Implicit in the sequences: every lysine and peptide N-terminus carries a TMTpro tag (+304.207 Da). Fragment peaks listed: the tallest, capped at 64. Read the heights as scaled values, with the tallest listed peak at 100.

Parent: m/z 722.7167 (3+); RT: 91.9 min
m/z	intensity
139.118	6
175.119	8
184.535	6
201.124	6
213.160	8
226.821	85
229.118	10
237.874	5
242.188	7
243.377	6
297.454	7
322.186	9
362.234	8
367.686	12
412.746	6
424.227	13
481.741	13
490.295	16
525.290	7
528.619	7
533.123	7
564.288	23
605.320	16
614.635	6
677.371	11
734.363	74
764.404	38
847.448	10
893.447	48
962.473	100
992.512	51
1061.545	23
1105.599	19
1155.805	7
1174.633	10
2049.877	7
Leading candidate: GQDELDVLVESINQFR, probability 0.99
Modifications: only the fixed ones
Formula: C88[13C]7H153N23[15N]2O32
Monoisotopic mass: 2165.1289 Da
Matched intensity: 70%
Bond coverage: 14 of 15
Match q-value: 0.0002
Protein match: histidine kinase (Bd3750, Q6MH15)
Residues: 212-227
Observed mass: 2165.128 Da
Ion assignments: b6 = 962.47; b4 = 734.36; y8 = 992.51; y7 = 893.45; y6 = 764.40; y4 = 564.29; b7 = 1061.55; y9 = 1105.60; b3 = 605.32; b2 = 490.30; y5 = 677.37; LD internal = 229.12; b8 = 1174.63; b5 = 847.45; y2 = 322.19; b1 = 362.23; VL internal = 213.16; y1 = 175.12; SI internal = 201.12

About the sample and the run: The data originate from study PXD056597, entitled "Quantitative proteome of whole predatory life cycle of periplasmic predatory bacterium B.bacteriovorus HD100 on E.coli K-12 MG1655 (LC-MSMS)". The sample was obtained from Bdellovibrio bacteriovorus HD100. Recorded for this sample: strain: HD100 and K-12 MG1655; material: cell pellet; genotype: wild type; medium: Ca/HEPES buffer. Digest: trypsin. Data were collected on Orbitrap Fusion Lumos.